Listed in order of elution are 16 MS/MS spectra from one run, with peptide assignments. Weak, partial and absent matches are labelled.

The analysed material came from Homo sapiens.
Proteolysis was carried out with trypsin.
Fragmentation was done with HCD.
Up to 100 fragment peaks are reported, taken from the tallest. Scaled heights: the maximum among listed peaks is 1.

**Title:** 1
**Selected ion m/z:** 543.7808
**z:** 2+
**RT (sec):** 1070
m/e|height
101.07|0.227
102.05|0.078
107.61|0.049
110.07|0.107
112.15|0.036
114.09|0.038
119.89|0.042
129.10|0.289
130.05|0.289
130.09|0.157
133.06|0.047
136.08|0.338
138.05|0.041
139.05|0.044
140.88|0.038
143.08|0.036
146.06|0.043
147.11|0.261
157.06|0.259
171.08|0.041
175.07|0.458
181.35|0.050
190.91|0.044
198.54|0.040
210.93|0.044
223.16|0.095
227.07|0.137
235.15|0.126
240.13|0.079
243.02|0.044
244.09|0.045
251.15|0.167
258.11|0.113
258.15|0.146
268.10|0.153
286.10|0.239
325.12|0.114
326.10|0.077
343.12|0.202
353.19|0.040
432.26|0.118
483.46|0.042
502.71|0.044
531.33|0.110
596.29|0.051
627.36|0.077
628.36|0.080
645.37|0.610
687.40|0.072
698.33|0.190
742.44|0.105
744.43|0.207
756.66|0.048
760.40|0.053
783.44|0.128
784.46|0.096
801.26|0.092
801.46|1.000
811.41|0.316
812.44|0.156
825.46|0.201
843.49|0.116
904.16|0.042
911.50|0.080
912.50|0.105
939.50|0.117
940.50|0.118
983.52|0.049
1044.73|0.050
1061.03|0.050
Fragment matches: y7 = 801.46; y5 = 645.37; b7 = 811.41; y1-18 = 129.10; a1 = 130.05; y1 = 147.11; b2 = 286.10; imm(Q) = 101.07; y6 = 744.43; b3 = 343.12; y1-17 = 130.09; b2-18 = 268.10; y2-18 = 258.15; y7-18 = 783.44; y3 = 432.26; b3-18 = 325.12; a2 = 258.11; y4 = 531.33; y8-17 = 912.50; y8-18 = 911.50; imm(E) = 102.05; y5-18 = 627.36; b3-17 = 326.10
Call: [Acetyl]-DQGVNVREK (confidence 0.99)
Theoretical neutral mass: 1085.5465 Da

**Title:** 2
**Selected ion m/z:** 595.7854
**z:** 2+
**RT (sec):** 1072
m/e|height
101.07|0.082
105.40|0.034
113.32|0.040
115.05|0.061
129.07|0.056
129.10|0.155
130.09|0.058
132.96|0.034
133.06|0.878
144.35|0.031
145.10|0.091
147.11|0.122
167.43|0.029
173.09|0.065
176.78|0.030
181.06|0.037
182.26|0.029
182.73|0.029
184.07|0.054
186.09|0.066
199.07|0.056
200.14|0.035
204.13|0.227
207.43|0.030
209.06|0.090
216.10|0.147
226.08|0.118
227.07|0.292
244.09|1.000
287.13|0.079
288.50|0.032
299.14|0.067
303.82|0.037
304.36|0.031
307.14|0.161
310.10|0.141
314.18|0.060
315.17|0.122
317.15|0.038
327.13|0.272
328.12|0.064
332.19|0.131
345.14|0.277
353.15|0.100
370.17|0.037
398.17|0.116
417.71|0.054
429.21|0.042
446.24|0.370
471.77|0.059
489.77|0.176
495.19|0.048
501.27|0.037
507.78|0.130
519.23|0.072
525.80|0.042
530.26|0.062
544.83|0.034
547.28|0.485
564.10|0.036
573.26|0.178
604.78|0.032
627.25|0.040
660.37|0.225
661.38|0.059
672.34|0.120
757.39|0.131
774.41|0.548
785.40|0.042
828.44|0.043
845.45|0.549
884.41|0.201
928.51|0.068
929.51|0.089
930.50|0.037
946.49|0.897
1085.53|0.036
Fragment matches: b2 = 244.09; y9 = 946.49; y8 = 845.45; y7 = 774.41; y5 = 547.28; y4 = 446.24; b2-17 = 227.07; b3 = 345.14; b3-18 = 327.13; y2 = 204.13; y6 = 660.37; y1-18 = 129.10; a2 = 216.10; y7-17 = 757.39; y3 = 332.19; y3-17 = 315.17; y1 = 147.11; b2-18 = 226.08; b4-18 = 398.17; internal TA-28 = 145.10; imm(Q) = 101.07; internal TAN = 287.13; internal AN = 186.09; internal TA = 173.09; b3-17 = 328.12; y3-18 = 314.18; y1-17 = 130.09; y4-17 = 429.21
Call: DQTANLTNQGK via the M+1 peak (confidence 0.90)
Theoretical neutral mass: 1188.5735 Da

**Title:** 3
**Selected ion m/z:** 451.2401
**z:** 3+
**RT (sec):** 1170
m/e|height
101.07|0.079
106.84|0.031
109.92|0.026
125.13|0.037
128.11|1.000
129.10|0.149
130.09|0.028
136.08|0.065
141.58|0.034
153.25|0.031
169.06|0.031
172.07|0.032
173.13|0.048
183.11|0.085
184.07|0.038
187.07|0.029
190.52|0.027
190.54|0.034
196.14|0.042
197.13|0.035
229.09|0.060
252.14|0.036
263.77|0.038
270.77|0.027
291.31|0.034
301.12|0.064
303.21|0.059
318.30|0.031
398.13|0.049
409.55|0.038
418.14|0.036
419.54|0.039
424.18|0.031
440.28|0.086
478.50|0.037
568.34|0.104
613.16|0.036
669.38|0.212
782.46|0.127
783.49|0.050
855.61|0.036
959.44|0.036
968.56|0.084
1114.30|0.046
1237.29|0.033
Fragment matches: a1 = 128.11; y5 = 669.38; y1-18 = 129.10; y6 = 782.46; y4 = 568.34; y3 = 440.28; imm(Q) = 101.07; internal NGE = 301.12; internal NN = 229.09; y2 = 303.21; b2-18 = 252.14; internal NG = 172.07; b4-17 = 424.18; internal GE-18 = 169.06; internal GE = 187.07; y1-17 = 130.09
Call: [Acetyl]-LNNGEITQHRK (confidence 0.99)
Theoretical neutral mass: 1350.7004 Da

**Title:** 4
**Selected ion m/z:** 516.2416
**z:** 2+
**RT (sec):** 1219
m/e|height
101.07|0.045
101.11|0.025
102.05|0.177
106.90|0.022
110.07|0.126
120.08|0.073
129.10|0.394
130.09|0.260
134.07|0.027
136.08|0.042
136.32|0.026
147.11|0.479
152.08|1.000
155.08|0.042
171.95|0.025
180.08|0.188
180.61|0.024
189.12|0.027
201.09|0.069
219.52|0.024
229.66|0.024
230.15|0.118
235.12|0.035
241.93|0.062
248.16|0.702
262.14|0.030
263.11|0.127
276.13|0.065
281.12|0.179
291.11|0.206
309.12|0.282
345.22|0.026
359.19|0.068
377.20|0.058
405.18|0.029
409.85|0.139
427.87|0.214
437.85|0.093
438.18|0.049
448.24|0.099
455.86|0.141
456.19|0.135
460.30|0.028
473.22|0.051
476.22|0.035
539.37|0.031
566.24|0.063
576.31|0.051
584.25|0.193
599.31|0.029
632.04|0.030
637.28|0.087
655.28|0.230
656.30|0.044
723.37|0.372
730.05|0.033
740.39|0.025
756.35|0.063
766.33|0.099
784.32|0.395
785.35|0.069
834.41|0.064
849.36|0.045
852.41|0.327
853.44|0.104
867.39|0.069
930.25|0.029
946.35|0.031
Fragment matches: a1 = 152.08; y2 = 248.16; y1 = 147.11; b6 = 784.32; y1-18 = 129.10; y6 = 723.37; y7 = 852.41; b2 = 309.12; y1-17 = 130.09; b5 = 655.28; b2-18 = 291.11; b4 = 584.25; b1 = 180.08; a2 = 281.12; imm(E) = 102.05; b3 = 456.19; imm(H) = 110.07; y2-18 = 230.15; y4 = 448.24; imm(F) = 120.08; internal AE = 201.09; y3-18 = 359.19; internal FQ = 276.13; b4-18 = 566.24; y3 = 377.20; b3-18 = 438.18; imm(Q) = 101.07; internal EFQA = 476.22; internal EFQ = 405.18; imm(K) = 101.11
Call: [Acetyl]-HEFQAETK (confidence 0.99)
Theoretical neutral mass: 1030.4720 Da

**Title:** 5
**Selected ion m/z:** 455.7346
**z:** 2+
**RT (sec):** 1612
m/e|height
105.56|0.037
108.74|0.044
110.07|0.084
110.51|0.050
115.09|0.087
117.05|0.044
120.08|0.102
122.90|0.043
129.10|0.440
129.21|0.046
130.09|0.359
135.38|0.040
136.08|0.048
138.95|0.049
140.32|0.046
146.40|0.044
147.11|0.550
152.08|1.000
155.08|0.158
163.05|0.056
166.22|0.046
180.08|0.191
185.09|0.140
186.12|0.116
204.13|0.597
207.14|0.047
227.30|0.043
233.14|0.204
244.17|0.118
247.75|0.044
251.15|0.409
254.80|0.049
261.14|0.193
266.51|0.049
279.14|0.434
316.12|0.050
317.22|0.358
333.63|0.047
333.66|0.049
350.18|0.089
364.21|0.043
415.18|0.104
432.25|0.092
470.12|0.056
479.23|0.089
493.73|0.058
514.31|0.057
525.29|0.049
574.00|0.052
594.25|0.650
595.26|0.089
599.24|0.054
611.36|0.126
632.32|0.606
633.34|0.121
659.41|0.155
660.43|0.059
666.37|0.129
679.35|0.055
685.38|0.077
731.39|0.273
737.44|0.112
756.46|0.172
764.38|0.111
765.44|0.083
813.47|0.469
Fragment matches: a1 = 152.08; b5 = 594.25; y6 = 632.32; y2 = 204.13; y1 = 147.11; y1-18 = 129.10; b2 = 279.14; a2 = 251.15; y1-17 = 130.09; y3 = 317.22; y7 = 731.39; b2-18 = 261.14; b1 = 180.08; y2-18 = 186.12; internal VAED = 415.18; y4 = 432.25; b3 = 350.18; b4 = 479.23; imm(H) = 110.07; internal AED = 316.12
Call: [Acetyl]-HVAEDLGK (confidence 0.99)
Theoretical neutral mass: 909.4556 Da

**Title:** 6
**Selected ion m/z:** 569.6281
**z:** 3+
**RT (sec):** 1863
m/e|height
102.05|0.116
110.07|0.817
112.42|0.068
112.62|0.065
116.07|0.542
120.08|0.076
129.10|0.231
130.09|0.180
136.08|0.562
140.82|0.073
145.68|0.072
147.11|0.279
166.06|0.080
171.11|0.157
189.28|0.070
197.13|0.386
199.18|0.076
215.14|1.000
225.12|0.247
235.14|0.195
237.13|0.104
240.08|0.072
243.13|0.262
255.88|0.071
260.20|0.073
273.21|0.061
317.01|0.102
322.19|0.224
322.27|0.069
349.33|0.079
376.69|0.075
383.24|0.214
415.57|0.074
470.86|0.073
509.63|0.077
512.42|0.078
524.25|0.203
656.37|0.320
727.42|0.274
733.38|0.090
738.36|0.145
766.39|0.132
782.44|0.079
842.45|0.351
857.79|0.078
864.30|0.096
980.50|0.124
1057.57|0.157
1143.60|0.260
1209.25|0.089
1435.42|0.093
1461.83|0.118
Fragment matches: a2 = 215.14; imm(H) = 110.07; a1 = 116.07; y8 = 842.45; y6 = 656.37; y1 = 147.11; y7 = 727.42; b2 = 243.13; b2-18 = 225.12; y1-18 = 129.10; internal AIH = 322.19; y3 = 383.24; y1-17 = 130.09; internal VA = 171.11; internal VH = 237.13
Call: [Acetyl]-TVAIHSDVDASSVHVK (confidence 0.90)
Theoretical neutral mass: 1705.8635 Da

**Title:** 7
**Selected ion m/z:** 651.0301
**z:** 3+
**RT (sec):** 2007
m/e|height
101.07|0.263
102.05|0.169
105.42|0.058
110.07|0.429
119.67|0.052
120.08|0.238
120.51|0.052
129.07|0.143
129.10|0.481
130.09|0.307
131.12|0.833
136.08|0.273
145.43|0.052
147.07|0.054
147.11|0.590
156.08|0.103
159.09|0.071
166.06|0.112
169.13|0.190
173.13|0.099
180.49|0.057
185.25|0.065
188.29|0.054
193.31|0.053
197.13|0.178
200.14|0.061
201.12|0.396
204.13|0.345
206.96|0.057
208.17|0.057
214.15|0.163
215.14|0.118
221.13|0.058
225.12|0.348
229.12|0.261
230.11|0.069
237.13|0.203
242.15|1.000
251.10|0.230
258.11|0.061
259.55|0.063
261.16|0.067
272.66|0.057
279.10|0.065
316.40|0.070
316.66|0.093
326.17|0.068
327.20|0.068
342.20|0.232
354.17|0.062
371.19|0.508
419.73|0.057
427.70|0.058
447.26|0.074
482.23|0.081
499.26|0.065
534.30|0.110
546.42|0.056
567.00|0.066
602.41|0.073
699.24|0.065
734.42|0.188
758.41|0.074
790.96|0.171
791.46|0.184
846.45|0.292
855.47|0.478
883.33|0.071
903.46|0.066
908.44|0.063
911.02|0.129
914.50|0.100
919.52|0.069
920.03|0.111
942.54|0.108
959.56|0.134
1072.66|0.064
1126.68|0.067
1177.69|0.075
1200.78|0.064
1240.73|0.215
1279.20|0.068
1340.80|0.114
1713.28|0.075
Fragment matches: b2 = 242.15; y1 = 147.11; b3 = 371.19; y1-18 = 129.10; y16^2 = 855.47; imm(H) = 110.07; b2-17 = 225.12; y2 = 204.13; y1-17 = 130.09; y16-18^2 = 846.45; imm(Q) = 101.07; y15^2 M+1 = 791.46; y15^2 = 790.96; imm(E) = 102.05; a2 = 214.15; y6 = 534.30; y9 = 914.50; y5 = 447.26; internal VNL = 327.20; b3-17 = 354.17
Call: LQELQVNLVRSHSSGVGK (confidence 0.90)
Theoretical neutral mass: 1950.0647 Da

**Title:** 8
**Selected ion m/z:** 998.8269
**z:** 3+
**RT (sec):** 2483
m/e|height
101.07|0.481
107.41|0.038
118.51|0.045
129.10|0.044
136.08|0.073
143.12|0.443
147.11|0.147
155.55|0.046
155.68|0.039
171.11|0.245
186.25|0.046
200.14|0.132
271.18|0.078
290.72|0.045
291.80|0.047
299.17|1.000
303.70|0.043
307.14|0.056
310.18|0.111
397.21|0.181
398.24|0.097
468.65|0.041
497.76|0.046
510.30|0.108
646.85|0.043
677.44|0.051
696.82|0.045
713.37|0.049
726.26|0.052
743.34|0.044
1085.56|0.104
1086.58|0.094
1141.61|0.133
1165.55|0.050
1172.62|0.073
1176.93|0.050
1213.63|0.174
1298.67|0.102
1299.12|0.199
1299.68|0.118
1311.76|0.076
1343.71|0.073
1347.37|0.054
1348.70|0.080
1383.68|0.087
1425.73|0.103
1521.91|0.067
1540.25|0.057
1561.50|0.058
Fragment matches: b3 = 299.17; imm(Q) = 101.07; a2 = 143.12; b2 = 171.11; b23^2 = 1299.12; y3 = 397.21; y1 = 147.11; y2 = 310.18; y4 = 510.30; b4 = 398.24; a3 = 271.18; imm(Y) = 136.08; b7 = 713.37; y1-18 = 129.10
Call: GIQVSNNGPC[Carbamidomethyl]LGSRKPDQPYEWLSYK via the M+1 peak (confidence 0.65) or GIQVSNN[Deamidated]GPC[Carbamidomethyl]LGSRKPDQPYEWLSYK (confidence 0.15) or GIQVSNNGPC[Carbamidomethyl]LGSRKPDQ[Deamidated]PYEWLSYK (confidence 0.05)

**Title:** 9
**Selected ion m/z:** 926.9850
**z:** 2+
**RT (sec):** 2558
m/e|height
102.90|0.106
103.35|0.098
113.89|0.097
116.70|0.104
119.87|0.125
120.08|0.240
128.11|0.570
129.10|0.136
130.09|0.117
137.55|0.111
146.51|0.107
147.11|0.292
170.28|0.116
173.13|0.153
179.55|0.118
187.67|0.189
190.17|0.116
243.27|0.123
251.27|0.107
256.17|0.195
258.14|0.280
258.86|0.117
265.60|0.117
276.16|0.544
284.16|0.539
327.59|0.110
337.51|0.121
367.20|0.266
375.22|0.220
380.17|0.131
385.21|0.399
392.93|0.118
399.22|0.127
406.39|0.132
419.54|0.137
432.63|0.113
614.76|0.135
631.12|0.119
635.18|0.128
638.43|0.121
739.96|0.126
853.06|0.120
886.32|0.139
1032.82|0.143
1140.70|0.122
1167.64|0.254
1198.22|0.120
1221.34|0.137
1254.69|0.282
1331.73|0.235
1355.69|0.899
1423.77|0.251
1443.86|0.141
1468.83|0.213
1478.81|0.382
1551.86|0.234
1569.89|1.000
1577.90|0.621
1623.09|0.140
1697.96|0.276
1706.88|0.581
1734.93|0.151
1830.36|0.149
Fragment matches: y12 = 1355.69; b15 = 1706.88; a1 = 128.11; y2 = 276.16; b2 = 284.16; b3 = 385.21; y1 = 147.11; y2-18 = 258.14; b3-18 = 367.20; imm(F) = 120.08; y3 = 375.22; a2 = 256.17; y1-18 = 129.10; y1-17 = 130.09
Call: [Acetyl]-IQTLTSSVRESSFVEK (confidence 0.90)
Theoretical neutral mass: 1851.9578 Da

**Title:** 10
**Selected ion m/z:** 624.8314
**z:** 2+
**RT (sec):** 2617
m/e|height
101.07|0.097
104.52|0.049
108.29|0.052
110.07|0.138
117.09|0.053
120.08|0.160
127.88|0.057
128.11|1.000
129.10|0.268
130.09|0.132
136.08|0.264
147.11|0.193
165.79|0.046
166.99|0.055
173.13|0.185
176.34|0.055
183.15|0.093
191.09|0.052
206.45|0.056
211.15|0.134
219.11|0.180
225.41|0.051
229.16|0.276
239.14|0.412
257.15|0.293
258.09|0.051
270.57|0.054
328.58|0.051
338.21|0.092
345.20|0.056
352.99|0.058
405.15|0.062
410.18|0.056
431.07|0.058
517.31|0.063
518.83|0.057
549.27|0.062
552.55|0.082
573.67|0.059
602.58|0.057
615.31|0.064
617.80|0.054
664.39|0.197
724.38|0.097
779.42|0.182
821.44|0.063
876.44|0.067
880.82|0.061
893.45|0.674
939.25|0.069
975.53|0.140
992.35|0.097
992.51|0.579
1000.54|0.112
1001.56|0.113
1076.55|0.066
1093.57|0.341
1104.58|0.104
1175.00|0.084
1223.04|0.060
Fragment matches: a1 = 128.11; y7 = 893.45; y8 = 992.51; b2-18 = 239.14; y9 = 1093.57; b2 = 257.15; a2 = 229.16; y1-18 = 129.10; y1 = 147.11; imm(F) = 120.08; y1-17 = 130.09; b3-18 = 338.21; y4 = 517.31
Call: [Acetyl]-LTVNDFVRDK (confidence 0.99)
Theoretical neutral mass: 1247.6510 Da

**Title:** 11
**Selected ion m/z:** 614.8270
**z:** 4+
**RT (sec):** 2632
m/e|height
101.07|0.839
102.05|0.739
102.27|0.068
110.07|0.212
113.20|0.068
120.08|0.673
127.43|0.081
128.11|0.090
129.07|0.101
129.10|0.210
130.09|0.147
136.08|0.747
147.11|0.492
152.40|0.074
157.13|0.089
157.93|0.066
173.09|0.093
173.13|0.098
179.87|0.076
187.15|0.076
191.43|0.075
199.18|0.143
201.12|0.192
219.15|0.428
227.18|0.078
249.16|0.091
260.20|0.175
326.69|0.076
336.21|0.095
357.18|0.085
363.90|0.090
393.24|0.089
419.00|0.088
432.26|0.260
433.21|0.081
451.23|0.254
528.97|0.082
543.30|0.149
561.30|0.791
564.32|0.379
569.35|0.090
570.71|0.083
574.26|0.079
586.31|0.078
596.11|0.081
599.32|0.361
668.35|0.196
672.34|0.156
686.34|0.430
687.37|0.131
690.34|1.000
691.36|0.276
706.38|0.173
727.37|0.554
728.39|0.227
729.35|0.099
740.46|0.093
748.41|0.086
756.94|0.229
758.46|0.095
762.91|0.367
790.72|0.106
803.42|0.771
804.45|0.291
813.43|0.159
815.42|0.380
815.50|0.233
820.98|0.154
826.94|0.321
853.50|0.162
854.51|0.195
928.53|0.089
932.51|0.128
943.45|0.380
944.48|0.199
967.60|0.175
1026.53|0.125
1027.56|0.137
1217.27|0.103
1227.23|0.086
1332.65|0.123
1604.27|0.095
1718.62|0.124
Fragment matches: y5 = 690.34; imm(Q) = 101.07; y4 = 561.30; y6 = 803.42; imm(E) = 102.05; y1 = 147.11; b6 = 686.34; b8 = 943.45; b13^2 = 762.91; b5 = 599.32; b14^2 = 826.94; y3 = 432.26; y12^2 = 756.94; y1-18 = 129.10; b6-18 = 668.35; b12^2 = 706.38; y5-18 = 672.34; y4-18 = 543.30; y1-17 = 130.09; a2 = 173.09; y12-17^2 = 748.41; b3 = 357.18
Call: AERELSEQIQRALQLEEERK via the M+1 peak (confidence 0.90)
Theoretical neutral mass: 2454.2827 Da

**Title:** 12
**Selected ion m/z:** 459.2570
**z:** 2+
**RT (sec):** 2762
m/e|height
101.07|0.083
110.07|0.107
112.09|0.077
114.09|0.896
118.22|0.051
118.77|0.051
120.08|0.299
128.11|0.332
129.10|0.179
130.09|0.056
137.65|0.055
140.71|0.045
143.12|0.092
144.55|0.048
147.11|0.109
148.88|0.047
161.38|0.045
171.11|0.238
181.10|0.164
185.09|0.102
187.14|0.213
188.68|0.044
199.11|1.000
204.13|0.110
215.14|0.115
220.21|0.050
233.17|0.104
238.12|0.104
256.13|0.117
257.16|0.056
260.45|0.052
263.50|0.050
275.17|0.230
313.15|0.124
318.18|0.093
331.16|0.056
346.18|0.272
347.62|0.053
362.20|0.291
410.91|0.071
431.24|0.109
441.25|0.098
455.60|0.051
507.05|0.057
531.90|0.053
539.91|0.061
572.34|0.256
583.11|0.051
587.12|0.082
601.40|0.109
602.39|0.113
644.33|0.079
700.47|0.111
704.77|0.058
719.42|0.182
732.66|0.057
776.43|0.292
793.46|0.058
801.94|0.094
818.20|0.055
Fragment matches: b2 = 199.11; a1 = 114.09; imm(F) = 120.08; y8 = 776.43; y4 = 362.20; b3 = 346.18; y6 = 572.34; a2 = 171.11; y3 = 275.17; y1-18 = 129.10; b2-18 = 181.10; internal PSAG = 313.15; internal PSA = 256.13; y2 = 204.13; y1 = 147.11; internal PSA-18 = 238.12; internal PS = 185.09; b4-18 = 441.25; a3 = 318.18; y3-18 = 257.16; y1-17 = 130.09
Call: [Acetyl]-VGFLPSAGK (confidence 0.99)
Theoretical neutral mass: 916.5018 Da

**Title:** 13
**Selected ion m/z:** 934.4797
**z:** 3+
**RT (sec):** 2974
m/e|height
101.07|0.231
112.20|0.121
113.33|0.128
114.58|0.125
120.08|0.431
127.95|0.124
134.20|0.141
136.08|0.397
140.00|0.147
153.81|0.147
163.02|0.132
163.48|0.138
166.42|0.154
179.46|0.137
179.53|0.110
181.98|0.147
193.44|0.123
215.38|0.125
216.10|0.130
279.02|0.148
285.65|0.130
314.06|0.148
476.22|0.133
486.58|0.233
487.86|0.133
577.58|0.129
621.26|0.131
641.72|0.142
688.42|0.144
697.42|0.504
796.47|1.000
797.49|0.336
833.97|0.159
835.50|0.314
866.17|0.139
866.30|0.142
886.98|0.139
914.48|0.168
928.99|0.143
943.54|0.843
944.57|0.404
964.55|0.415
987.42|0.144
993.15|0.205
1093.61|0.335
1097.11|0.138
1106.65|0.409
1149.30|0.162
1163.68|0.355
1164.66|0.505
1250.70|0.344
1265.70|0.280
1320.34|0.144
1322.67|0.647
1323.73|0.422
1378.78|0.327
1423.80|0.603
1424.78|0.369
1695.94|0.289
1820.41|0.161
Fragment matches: b7 = 796.47; b8 = 943.54; y12 = 1322.67; imm(F) = 120.08; imm(Y) = 136.08; imm(Q) = 101.07
Call: [Acetyl]-TGRNIIVFYGSQTGTAEEFANRLSK (confidence 0.60)

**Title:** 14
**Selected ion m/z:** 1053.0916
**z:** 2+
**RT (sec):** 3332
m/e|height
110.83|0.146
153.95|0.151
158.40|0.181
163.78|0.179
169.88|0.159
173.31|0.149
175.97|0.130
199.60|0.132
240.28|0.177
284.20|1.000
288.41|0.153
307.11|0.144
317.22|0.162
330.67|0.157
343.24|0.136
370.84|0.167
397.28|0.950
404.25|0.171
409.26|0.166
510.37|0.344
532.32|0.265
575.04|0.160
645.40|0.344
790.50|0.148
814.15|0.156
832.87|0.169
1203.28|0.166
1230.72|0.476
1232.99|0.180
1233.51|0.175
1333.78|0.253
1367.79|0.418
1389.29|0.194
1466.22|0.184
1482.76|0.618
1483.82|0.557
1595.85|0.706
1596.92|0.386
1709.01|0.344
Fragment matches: b3 = 284.20; b4 = 397.28; y14 = 1595.85; y13 = 1482.76; b5 = 510.37; y6 = 645.40; y5 = 532.32; y4 = 404.25; y3 = 317.22
Call: GLILLIDHSQELQLQSGLK (confidence 0.90)
Theoretical neutral mass: 2104.1892 Da

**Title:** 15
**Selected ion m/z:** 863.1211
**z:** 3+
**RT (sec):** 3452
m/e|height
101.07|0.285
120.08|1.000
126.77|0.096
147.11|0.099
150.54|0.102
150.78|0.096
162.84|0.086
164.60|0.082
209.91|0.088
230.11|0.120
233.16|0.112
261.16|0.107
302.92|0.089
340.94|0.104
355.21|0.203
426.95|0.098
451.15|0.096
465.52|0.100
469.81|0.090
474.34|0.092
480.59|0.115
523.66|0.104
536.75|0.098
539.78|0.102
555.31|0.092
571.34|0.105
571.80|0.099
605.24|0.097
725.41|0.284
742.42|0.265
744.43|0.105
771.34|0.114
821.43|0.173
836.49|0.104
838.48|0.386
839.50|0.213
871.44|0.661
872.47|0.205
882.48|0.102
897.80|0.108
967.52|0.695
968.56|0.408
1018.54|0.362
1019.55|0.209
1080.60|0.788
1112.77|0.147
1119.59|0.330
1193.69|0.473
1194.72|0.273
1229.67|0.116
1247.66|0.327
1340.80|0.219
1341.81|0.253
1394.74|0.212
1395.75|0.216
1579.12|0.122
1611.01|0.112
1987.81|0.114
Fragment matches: imm(F) = 120.08; y9 = 1080.60; y8 = 967.52; b7 = 871.44; y10 = 1193.69; y7 = 838.48; imm(Q) = 101.07; y3 = 355.21; y1 = 147.11
Call: RHLTYAEFTQFLLEIQLEHAK (confidence 0.90)
Theoretical neutral mass: 2586.3595 Da

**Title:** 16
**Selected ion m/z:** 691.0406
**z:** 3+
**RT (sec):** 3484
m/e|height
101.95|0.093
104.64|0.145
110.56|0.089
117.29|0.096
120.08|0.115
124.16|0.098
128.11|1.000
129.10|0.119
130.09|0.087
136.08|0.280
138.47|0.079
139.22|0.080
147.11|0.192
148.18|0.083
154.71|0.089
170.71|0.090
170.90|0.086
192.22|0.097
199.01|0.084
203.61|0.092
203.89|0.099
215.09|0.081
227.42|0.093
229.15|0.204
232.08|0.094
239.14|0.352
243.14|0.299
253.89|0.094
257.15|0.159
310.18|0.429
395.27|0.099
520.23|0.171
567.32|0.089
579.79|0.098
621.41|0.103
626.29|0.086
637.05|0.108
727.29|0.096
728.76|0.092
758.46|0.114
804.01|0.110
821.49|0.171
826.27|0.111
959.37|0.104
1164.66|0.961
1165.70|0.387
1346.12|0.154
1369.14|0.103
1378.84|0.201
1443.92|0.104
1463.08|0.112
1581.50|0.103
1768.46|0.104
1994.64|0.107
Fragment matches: a1 = 128.11; y9 = 1164.66; y2 = 310.18; b2-18 = 239.14; imm(Y) = 136.08; a2 = 229.15; y1 = 147.11; b2 = 257.15; y1-18 = 129.10; imm(F) = 120.08; y1-17 = 130.09
Call: [Acetyl]-LTAYAMTIPFVRQQVYK (confidence 0.90)
Theoretical neutral mass: 2070.0972 Da